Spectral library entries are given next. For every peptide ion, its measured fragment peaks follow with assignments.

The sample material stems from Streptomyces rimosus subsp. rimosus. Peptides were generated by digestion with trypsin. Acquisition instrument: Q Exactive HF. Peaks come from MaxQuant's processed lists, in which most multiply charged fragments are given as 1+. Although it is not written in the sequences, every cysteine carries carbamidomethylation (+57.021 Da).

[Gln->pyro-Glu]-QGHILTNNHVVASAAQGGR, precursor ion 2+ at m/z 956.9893
134.838, int 9
175.119, int 51 "y1"
191.080, int 37
204.220, int 7
214.611, int 9
251.149, int 9
274.188, int 93
297.156, int 16
306.121, int 88 "b3"
368.194, int 11
391.211, int 69 "a4"
419.204, int 100 "b4"
488.263, int 18 "y5"
532.290, int 39 "b5"
545.307, int 9
559.299, int 13 "y6"
615.335, int 25 "b6-H2O"
646.328, int 30 "y7"
717.366, int 52 "y8"
747.896, int 24 "y15^2"
816.436, int 96 "y9"
908.494, int 39
915.506, int 47 "y10"
947.988, int 16 "parent-H2O^2"
948.479, int 62 "parent-NH3^2"
980.508, int 13
1052.572, int 21 "y11"
1081.548, int 13
1105.839, int 11
1147.621, int 61
1150.513, int 12
1166.610, int 10 "y12"
1194.639, int 28
1280.651, int 27 "y13"
1307.722, int 24
1351.377, int 12
1381.704, int 84 "y14"
1477.758, int 11 "y15-NH3"
1494.784, int 23 "y15"
1877.953, int 49
1896.981, int 40
How sure: 99%

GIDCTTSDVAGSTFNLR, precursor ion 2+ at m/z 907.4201
129.103, int 2
133.044, int 3 "immonium C(cam)"
133.061, int 3
143.118, int 8 "a2"
169.097, int 1
171.076, int 1
171.113, int 5 "b2"
175.120, int 11 "y1"
185.092, int 1
191.091, int 2
230.114, int 1
242.114, int 1
262.088, int 1 "int. CT"
268.093, int 1
276.066, int 3 "int. DC"
286.104, int 4
286.140, int 5 "b3"
288.204, int 2 "y2"
303.169, int 2
313.152, int 2
370.175, int 2
377.113, int 1 "int. DCT"
387.192, int 1
398.241, int 2
402.247, int 2 "y3"
446.175, int 1 "b4"
451.267, int 1
459.238, int 3
460.151, int 2
462.241, int 3
490.281, int 2
522.307, int 1
549.319, int 3 "y4"
555.365, int 1
566.295, int 1
650.363, int 4 "y5"
706.357, int 3
734.383, int 3
737.398, int 4 "y6"
793.382, int 4
794.415, int 28 "y7"
817.385, int 3
843.428, int 5
848.428, int 1 "y8-NH3"
865.455, int 32 "y8"
889.463, int 2
890.440, int 2
964.523, int 15 "y9"
1079.552, int 13 "y10"
1081.514, int 4
1166.585, int 22 "y11"
1249.618, int 2 "y12-H2O"
1267.633, int 23 "y12"
1278.626, int 1
1284.634, int 1
1368.680, int 12 "y13"
1528.709, int 2 "y14"
1643.729, int 3 "y15"
1812.965, int 100
How sure: 99%